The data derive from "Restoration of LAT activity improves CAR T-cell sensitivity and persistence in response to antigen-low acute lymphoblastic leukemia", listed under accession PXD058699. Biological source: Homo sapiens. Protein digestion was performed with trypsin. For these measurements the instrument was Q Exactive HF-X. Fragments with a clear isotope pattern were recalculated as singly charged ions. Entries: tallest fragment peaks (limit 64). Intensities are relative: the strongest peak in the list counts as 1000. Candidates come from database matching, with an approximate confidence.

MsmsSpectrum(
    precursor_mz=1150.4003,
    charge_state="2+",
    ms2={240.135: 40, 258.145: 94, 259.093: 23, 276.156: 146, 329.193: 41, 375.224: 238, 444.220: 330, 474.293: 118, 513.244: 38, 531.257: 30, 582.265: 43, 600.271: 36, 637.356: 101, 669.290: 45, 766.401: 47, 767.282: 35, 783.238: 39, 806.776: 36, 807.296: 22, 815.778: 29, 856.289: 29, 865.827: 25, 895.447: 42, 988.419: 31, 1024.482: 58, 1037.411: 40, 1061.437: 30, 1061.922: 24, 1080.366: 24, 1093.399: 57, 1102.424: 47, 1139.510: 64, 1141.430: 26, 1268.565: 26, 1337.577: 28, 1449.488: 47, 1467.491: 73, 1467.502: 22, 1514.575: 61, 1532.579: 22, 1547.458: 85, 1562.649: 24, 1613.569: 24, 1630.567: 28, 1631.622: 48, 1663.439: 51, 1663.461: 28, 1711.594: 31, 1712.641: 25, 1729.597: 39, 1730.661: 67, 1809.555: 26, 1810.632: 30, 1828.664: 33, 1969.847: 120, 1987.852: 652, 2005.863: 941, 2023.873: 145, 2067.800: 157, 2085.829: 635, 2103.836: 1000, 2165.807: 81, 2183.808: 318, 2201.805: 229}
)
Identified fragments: y2 +EK = 276.156; y3 +V = 375.224; y4 +V = 474.293; y5 +Y = 637.356; y6 +E = 766.401; y7 +E = 895.447; y8 +E = 1024.482; y9 +D = 1139.510; y10 +E = 1268.565; b3 +RTA = 329.193; b4 +D = 444.220; b5 +S = 531.257; b13 = 1663.439; y2-H2O = 258.145; y11-H3PO4 = 1337.577; y11-H3PO4^2+ = 669.290; b5-H2O = 513.244; b6-H3PO4 = 600.271; b13-H3PO4^2+ = 783.238
Top candidate: RTADSS(+79.97)S(+79.97)S(+79.97)EDEEEYVVEK
Confidence: 0.80
Alternative assignments: RTADS(+79.97)SS(+79.97)S(+79.97)EDEEEYVVEK [0.20]